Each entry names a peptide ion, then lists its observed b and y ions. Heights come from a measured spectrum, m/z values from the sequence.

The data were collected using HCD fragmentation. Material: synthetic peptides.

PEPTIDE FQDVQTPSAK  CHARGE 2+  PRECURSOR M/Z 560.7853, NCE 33
- 147.113,21 y1
- 218.150,8 y2
- 276.134,27 b2
- 305.182,4 y3
- 391.161,23 b3
- 402.235,85 y4
- 503.282,27 y5
- 631.341,20 y6
- 730.409,26 y7
- 845.436,100 y8
- 973.495,9 y9

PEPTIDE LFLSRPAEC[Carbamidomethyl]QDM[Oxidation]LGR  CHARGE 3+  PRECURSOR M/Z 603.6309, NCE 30
- 175.119,1 y1
- 232.140,2 y2
- 261.160,16 b2
- 492.260,4 y4
- 596.758,2 y10^2+
- 607.287,4 y5
- 617.377,1 b5
- 674.808,2 y11^2+
- 718.324,27 y12^2+
- 735.345,2 y6
- 774.867,100 y13^2+
- 848.401,33 y14^2+
- 895.376,2 y7
- 914.509,2 b8
- 1192.509,2 y10

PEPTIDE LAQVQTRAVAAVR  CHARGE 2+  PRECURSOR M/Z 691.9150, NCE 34
- 175.119,100 y1
- 185.128,21 b2
- 274.187,6 y2
- 313.187,59 b3
- 345.224,8 y3
- 371.738,4 y7^2+
- 399.235,8 b7^2+
- 412.255,13 b4
- 416.262,16 y4
- 422.262,3 y8^2+
- 434.754,7 b8^2+
- 484.288,6 b9^2+
- 486.291,4 y9^2+
- 515.330,9 y5
- 519.806,9 b10^2+
- 535.825,7 y10^2+
- 540.314,3 b5
- 555.325,4 b11^2+
- 586.367,23 y6
- 599.854,10 y11^2+
- 604.859,1 b12^2+
- 635.373,9 y12^2+
- 641.362,3 b6
- 742.468,1 y7
- 797.463,9 b7
- 843.516,1 y8
- 868.500,5 b8
- 967.568,7 b9
- 971.574,2 y9
- 1038.605,10 b10
- 1070.643,1 y10
- 1109.643,21 b11
- 1208.711,28 b12

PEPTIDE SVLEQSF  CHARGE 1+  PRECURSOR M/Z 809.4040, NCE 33
- 166.086,45 y1
- 187.108,100 b2
- 253.118,35 y2
- 300.192,80 b3
- 381.177,25 y3
- 429.234,36 b4
- 557.293,8 b5

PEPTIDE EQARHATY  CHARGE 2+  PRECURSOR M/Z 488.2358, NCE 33
- 182.081,61 y1
- 258.108,16 b2
- 283.129,79 y2
- 311.656,49 b5^2+
- 324.167,28 y5^2+
- 347.175,58 b6^2+
- 397.699,80 b7^2+
- 485.247,31 b4
- 622.306,54 b5
- 647.326,43 y5
- 693.343,45 b6
- 718.363,100 y6
- 794.390,21 b7
- 846.422,14 y7